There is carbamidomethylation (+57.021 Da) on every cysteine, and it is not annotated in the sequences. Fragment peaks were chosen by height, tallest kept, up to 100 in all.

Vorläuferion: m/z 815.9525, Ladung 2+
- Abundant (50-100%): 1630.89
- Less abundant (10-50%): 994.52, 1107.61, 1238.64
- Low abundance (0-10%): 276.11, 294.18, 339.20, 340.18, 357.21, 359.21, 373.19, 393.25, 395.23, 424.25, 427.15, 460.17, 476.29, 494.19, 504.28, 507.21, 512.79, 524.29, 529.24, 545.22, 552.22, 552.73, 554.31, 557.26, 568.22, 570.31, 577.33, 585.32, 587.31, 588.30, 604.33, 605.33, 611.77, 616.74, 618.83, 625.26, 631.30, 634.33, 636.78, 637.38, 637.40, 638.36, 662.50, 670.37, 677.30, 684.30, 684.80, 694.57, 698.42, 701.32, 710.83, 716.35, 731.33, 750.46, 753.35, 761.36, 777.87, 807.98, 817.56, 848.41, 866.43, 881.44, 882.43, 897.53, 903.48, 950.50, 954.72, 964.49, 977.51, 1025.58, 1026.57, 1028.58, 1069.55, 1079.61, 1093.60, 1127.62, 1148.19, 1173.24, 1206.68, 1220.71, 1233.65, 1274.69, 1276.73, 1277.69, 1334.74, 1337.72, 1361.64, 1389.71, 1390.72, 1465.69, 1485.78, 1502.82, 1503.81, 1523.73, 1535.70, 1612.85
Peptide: KIDFTEFLLMVFK
Probability correct: 0.99
Modified residues: none
Precursor error: +3.9 ppm
Intensity explained: 66%
Bonds covered: 11 of 12
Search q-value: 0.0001
Measured neutral mass: 1629.890 Da
Residues whose order the peaks leave open: F12-K13
Fragment ions: 294.18 = y2, 339.20 = b3-H2O, 340.18 = b3-NH3, 357.21 = b3, 393.25 = y3, 476.29 = a4, 504.28 = b4, 524.29 = y4, 554.31 = b9²⁺, 587.31 = b5-H2O, 588.30 = b5-NH3, 605.33 = b5, 637.38 = y5, 716.35 = b6-H2O, 750.46 = y6, 881.44 = b7, 897.53 = y7, 977.51 = b8-NH3, 994.52 = b8, 1026.57 = y8, 1079.61 = a9, 1107.61 = b9, 1127.62 = y9, 1238.64 = b10, 1274.69 = y10, 1337.72 = b11, 1389.71 = y11, 1390.72 = y11 iso1, 1485.78 = y12-NH3, 1502.82 = y12, 1503.81 = y12 iso1, 1630.89 = parent

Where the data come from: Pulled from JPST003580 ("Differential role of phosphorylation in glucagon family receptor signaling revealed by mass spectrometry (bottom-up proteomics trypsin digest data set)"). Sample source (organism): Homo sapiens. Sample details: strain: FreeStyle 293-F; material: cells; treatment: vehicle (DMSO); time: 10 min. Digestion: trypsin.